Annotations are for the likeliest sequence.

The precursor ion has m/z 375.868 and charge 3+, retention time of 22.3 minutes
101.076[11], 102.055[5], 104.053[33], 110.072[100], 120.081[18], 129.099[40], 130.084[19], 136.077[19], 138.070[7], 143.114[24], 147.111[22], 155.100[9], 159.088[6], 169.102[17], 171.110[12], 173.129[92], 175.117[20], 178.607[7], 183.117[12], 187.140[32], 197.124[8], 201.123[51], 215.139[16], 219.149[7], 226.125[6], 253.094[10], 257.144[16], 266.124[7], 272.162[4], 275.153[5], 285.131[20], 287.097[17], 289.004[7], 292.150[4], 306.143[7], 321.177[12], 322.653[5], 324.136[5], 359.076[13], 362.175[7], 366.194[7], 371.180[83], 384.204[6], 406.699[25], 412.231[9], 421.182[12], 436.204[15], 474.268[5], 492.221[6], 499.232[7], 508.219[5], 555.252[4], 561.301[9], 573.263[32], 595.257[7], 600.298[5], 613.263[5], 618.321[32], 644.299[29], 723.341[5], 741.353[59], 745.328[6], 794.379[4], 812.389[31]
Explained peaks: immonium H at 110.072; y1 at 147.111; b2 at 215.139; int(TVA) at 272.162; y3 at 321.177; y6 2+ at 322.653; y7-H2O 2+ at 362.175; y7 2+ at 371.180; y8 2+ at 406.699; int(PAHD) at 421.182; y4 at 436.204; y5-H2O at 555.252; y5 at 573.263; y6 at 644.299; y7-H2O at 723.341; y7 at 741.353; y8-H2O at 794.379; y8 at 812.389
Sequences that fit:
  ITVAPAHDSSK	0.99
Mods: none
Chemical formula: C48H80N14O17
Calculated monoisotopic mass: 1124.5826 Da
Share of listed intensity explained: 41%
Cleavages seen: 8 of 10
From protein: CgABP260 (Q90WF0)
Location: 850-860
Organism: Gallus gallus
Neutral mass: 1124.582 Da
Stretches of unproven order: I1-T2

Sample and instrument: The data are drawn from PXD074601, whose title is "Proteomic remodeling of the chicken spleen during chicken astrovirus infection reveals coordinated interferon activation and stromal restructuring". Sample: Gallus gallus. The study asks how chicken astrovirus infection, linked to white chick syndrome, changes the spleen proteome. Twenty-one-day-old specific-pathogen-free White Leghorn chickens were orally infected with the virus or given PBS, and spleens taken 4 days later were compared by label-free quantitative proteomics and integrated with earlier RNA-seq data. Sample details: strain: specific-pathogen-free White Leghorn; material: spleen; time: 4 days post-infection. The digest was prepared with trypsin. Instrument used: Q Exactive.